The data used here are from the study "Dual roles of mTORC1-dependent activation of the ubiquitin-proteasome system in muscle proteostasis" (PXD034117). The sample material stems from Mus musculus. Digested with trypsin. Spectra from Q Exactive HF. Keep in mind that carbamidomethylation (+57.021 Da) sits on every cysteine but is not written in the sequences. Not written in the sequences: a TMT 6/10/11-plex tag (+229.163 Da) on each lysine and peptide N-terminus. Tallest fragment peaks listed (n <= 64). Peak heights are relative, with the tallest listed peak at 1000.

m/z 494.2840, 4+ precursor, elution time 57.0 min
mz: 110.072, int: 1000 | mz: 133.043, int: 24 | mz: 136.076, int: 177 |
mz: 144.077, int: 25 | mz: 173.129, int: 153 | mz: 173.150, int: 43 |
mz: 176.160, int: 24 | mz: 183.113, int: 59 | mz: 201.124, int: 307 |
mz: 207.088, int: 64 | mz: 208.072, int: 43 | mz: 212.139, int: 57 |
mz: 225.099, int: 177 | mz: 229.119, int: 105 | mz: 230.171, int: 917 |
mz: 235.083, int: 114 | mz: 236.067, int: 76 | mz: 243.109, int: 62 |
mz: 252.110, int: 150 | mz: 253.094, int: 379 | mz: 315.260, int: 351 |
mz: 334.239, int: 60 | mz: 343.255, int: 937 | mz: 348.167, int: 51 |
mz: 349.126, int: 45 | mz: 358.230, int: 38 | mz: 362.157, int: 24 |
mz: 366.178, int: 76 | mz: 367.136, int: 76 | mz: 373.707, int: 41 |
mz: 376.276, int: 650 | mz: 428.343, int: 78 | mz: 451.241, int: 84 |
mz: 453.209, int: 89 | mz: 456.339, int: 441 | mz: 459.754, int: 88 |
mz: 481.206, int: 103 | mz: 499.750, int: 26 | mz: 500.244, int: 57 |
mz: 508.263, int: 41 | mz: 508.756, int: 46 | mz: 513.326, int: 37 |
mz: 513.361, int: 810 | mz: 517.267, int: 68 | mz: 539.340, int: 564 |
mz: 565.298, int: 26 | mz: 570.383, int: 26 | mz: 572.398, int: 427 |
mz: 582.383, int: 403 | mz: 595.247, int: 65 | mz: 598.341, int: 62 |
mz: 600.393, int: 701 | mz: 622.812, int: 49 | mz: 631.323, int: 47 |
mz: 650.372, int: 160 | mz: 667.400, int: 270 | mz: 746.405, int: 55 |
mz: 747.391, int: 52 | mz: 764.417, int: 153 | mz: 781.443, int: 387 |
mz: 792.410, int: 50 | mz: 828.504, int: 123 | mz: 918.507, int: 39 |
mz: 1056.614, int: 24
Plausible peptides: {"LLGSLDIDHNQYK": "99%"}
PTMs: only the fixed ones
Molecular formula: C83[13C]8H146N20[15N]2O26
Theoretical neutral mass: 1973.0988 Da
Explained intensity: 90%
Bonds covered: 12 of 12
Observed mass: 1973.107 Da
Residues the ladder does not order: none
Assignments:
immonium H 110.072
immonium Y 136.076
int(SL-CO) 173.129
int(SL-H2O) 183.113
int(SL) 201.124
int(DH-CO) 225.099
int(LD) 229.119
whole tag 230.171
int(NQ) 243.109
int(HN) 252.110
int(DH) 253.094
a1 315.260
b1 343.255
int(IDH) 366.178
int(DHN) 367.136
y1 376.276
a2 428.343
y5-NH3^2 451.241
b2 456.339
y5^2 459.754
int(DIDH) 481.206
y6-H2O^2 508.263
y6-NH3^2 508.756
b3 513.361
y6^2 517.267
y2 539.340
y7-NH3^2 565.298
a4 572.398
b4-H2O 582.383
b4 600.393
y8-NH3^2 622.812
y8^2 631.323
y3-NH3 650.372
y3 667.400
y4-NH3 764.417
y4 781.443
b6 828.504
y5 918.507
b8 1056.614